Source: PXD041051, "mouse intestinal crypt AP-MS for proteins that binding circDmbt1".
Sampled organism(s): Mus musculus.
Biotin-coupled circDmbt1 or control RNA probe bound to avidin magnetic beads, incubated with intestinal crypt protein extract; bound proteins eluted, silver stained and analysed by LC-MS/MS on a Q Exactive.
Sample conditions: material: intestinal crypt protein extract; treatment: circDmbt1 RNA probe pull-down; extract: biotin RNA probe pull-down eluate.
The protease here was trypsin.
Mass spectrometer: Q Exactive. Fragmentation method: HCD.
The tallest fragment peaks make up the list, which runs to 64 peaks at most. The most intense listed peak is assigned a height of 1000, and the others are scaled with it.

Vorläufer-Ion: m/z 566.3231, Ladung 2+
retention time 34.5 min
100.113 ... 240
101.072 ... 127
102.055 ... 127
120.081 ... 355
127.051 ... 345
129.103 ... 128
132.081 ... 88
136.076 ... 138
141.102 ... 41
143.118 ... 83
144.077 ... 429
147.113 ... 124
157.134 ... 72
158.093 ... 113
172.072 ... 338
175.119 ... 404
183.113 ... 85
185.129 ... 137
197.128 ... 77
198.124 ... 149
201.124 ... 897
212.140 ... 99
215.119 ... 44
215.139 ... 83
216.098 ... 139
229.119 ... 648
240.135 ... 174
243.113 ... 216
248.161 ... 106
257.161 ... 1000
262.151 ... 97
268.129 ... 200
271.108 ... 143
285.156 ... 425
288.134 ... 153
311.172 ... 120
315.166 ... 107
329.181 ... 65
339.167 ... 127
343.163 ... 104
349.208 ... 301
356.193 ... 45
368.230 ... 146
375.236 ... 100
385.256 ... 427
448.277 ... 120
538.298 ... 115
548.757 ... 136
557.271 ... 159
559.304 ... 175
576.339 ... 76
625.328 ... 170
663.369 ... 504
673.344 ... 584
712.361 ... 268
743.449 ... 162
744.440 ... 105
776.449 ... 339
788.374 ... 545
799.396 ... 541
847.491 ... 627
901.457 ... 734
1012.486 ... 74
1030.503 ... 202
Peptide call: [+57.0215]-NLAISQVTTK
Est. probability: 75%
Observed mass: 1130.632 Da
Annotation:
101.072,imm(Q)
129.103,y(1)-H2O
144.077,a(1)
147.113,y(1)
172.072,b(1)
248.161,y(2)
257.161,a(2)
268.129,b(2)-NH3
285.156,b(2)
311.172,int(ISQ-H2O)
315.166,int(SQV)
329.181,int(ISQ)
339.167,b(3)-NH3
349.208,y(3)
356.193,b(3)
448.277,y(4)
538.298,b(5)-H2O
559.304,y(5)-NH3
576.339,y(5)
663.369,y(6)
776.449,y(7)
847.491,y(8)